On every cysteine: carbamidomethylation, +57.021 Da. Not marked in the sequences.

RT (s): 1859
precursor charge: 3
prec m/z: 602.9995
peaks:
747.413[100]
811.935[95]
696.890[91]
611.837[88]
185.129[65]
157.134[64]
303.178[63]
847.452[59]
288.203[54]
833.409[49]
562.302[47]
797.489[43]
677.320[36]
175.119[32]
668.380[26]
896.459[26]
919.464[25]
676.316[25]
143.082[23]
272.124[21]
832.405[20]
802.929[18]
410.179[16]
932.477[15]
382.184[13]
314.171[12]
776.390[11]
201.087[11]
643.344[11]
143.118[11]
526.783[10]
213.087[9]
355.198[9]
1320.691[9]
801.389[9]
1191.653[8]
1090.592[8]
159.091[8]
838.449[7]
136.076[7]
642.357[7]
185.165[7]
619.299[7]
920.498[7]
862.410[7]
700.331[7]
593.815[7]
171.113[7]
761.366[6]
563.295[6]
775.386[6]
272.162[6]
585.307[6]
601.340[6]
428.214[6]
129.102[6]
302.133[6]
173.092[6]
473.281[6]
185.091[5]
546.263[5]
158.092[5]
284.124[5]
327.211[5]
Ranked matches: {"LAETGIVARPVGPGADGAR": "99%"}
Calculated mass: 1805.9748 Da
Mass error: +1.0 ppm
Bond coverage: 13 of 18
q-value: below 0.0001
Protein match: GTP pyrophosphokinase ( ATP:GTP 3'-pyrophosphotransferase ppGpp synthetase I (P)ppGpp synthetase) (relA2, Q0RNT9)
Order taken from the database: P10-V11, G12-P13, G14-D16, G17-A18
Ion assignments: int GI-CO (143.118), a2 (157.134), y1-NH3 (158.092), int GI (171.113), int AE-CO (173.092), y1 (175.119), b2 (185.129), int AE (201.087), int TGI (272.162), int AET-H2O (284.124), int AET (302.133), y3 (303.178), b3 (314.171), y11++ (526.783), y6 (546.263), y12++ (562.302), y13++ (611.837), y14++ (668.380), y15++ (696.890), y8 (700.331), y16++ (747.413), y17-H2O++ (802.929), y17++ (811.935), y18-H2O++ (838.449), y18++ (847.452), y10 (896.459)
Further peaks fit a co-eluting peptide: AAEVGVGGGGWSR (2+, m/z 601.80): b2 (143.082), b3 (272.124), b5 (428.214), y6 (619.299), y7 (676.316), y8 (775.386), y9 (832.405)

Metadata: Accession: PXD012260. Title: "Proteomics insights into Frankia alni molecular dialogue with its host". Organism: Frankia alni ACN14a. Recorded for this sample: strain: ACN14a. Proteolytic enzyme: trypsin. Note that the instrument was Q Exactive.